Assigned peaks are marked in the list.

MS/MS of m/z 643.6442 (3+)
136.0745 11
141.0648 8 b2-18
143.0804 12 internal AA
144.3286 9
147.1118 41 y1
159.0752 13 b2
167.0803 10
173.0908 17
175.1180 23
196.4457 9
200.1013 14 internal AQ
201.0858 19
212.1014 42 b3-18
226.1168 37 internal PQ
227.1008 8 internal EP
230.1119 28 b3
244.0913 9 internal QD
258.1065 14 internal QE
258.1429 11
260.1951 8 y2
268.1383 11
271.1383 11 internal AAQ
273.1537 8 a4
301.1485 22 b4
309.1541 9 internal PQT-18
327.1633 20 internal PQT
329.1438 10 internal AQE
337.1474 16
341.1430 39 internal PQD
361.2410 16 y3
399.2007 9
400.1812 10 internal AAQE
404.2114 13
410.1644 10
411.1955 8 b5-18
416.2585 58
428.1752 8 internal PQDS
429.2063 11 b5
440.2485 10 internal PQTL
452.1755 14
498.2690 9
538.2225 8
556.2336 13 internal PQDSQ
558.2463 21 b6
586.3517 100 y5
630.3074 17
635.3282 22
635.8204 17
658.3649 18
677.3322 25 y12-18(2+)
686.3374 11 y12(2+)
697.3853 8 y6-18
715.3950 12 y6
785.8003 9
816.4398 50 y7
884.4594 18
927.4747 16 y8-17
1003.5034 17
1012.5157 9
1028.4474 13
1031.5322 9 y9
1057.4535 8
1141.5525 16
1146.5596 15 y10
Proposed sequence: ASAAQEPQDSQTEPQTLK
Certainty: very high, 99%
Close rivals: nothing close
Formula: C79H129N23O33
Monoisotopic mass: 1927.9123 Da
Mass error: -0.8 ppm
Bonds covered: 13 of 17
Protein: DNA (cytosine-5)-methyltransferase (DNMT1, A0A671WWL9)
Residues the ladder does not order: A1-S2, P7-Q8, S10-Q11, P14-Q15

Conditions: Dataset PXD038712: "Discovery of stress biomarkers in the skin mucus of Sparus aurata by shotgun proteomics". This one is from Sparus aurata. Conditions of this sample: material: skin mucus; treatment: hypoxia. Protein cleavage by trypsin. Instrument used: Q Exactive.